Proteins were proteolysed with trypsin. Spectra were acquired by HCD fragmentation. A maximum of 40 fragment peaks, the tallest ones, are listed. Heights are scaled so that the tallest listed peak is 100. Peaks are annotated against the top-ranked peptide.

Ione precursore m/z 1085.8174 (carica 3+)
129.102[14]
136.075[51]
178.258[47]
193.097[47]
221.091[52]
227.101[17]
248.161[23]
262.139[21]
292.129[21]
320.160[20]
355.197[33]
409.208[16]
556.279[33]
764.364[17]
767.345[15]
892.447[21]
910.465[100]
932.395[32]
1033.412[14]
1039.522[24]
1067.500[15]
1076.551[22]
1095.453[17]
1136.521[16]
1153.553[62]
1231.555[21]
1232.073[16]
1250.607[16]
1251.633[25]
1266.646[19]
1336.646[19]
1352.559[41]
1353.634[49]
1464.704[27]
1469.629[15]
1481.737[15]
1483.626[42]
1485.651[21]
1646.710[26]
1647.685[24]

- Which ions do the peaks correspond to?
  y2 (262.139), y3 (409.208), y4 (556.279), y7 (910.465), y8 (1039.522), y9 (1153.553), y10 (1266.646), y12 (1481.737), b2 (221.091), b3 (320.160), b8 (932.395), b9 (1095.453), b11 (1352.559), b12 (1483.626), y1-H2O (129.102), y7-H2O (892.447), y9-NH3 (1136.521), y11-NH3 (1336.646), y12-NH3 (1464.704), a2 (193.097), internal EP (227.101), internal YQ (292.129), internal PEK (355.197), internal PEKFFD (764.364), imm. Y (136.075)

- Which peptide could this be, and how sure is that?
  GYVTDMQHYQEMYQQSINEPEKFFDK
ID confidence: 99%